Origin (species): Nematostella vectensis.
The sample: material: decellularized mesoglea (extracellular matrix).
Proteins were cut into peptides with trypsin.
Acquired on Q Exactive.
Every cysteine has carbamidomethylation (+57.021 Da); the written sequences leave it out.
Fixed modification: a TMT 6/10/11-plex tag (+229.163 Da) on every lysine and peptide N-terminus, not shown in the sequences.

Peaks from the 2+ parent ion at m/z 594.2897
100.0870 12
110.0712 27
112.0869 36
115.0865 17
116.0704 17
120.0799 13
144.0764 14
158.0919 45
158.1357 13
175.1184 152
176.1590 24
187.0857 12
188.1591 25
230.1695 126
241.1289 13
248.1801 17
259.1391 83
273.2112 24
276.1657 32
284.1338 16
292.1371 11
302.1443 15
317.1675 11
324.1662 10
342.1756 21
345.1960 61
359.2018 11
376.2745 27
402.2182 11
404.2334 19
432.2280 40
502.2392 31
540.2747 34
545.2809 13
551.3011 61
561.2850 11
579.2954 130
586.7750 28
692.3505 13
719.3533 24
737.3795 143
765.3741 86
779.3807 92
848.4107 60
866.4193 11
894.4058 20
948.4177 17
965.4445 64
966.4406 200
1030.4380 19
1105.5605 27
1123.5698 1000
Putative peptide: DSFWM(ox)TR
Certainty: near certain
Not ruled out: -
Mods: oxidation on M5 | Theoretical neutral mass: 1186.5644 Da | Share of listed intensity explained: 41% | Protein match: Uncharacterized protein (NEMVEDRAFT_v1g186733, A7S7W1) | Organism: Nematostella vectensis | Measured neutral mass: 1186.565 Da | Order not shown by the fragments: none
Matched peaks:
100.0870 12 = unassigned
110.0712 27 = unassigned
112.0869 36 = immonium R-NH3
115.0865 17 = unassigned
116.0704 17 = unassigned
120.0799 13 = immonium F
144.0764 14 = unassigned
158.0919 45 = y1-NH3
158.1357 13 = unassigned
175.1184 152 = y1
176.1590 24 = unassigned
187.0857 12 = unassigned
188.1591 25 = unassigned
230.1695 126 = intact tag
241.1289 13 = unassigned
248.1801 17 = unassigned
259.1391 83 = y2-NH3
273.2112 24 = unassigned
276.1657 32 = y2
284.1338 16 = unassigned
292.1371 11 = unassigned
302.1443 15 = unassigned
317.1675 11 = unassigned
324.1662 10 = unassigned
342.1756 21 = unassigned
345.1960 61 = b1
359.2018 11 = y3-CH4SO
376.2745 27 = unassigned
402.2182 11 = unassigned
404.2334 19 = a2
432.2280 40 = b2
502.2392 31 = unassigned
540.2747 34 = unassigned
545.2809 13 = y4-CH4SO
551.3011 61 = a3
561.2850 11 = b3-H2O
579.2954 130 = b3
586.7750 28 = unassigned
692.3505 13 = y5-CH4SO
719.3533 24 = unassigned
737.3795 143 = a4
765.3741 86 = b4
779.3807 92 = y6-CH4SO
848.4107 60 = b5-CH4SO
866.4193 11 = unassigned
894.4058 20 = b5-H2O
948.4177 17 = unassigned
965.4445 64 = unassigned
966.4406 200 = unassigned
1030.4380 19 = unassigned
1105.5605 27 = unassigned
1123.5698 1000 = unassigned